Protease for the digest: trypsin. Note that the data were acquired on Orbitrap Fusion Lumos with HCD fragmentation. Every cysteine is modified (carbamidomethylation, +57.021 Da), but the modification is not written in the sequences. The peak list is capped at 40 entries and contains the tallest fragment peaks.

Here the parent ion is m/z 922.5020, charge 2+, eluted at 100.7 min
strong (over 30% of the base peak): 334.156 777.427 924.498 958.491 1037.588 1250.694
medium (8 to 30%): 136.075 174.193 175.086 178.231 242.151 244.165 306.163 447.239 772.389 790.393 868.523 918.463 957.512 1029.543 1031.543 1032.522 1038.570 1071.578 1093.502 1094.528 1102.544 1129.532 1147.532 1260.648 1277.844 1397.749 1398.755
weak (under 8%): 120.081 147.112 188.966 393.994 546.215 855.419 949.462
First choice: FWLFNVLFPPHTTPK
Certainty: very high
Alternatives: none close
Chemical formula: C94H130N20O19; Calculated mass: 1842.9821 Da; Precursor error: +4.0 ppm; Share of listed intensity explained: 54%; Backbone bonds with an ion: 9 of 14; Specificity: one end was not made by the enzyme; Order not fixed by the main ion series: F1-W2, N5-V6, P9-H11
Identified fragments:
* 120.081 = immonium F
* 147.112 = y1+
* 244.165 = y2+
* 306.163 = a2+
* 334.156 = b2+
* 447.239 = b3+
* 777.427 = y7+
* 790.393 = b6-NH3+
* 924.498 = y8+
* 1037.588 = y9+
* 1250.694 = y11+
* 1397.749 = y12+
* 1398.755 = b11+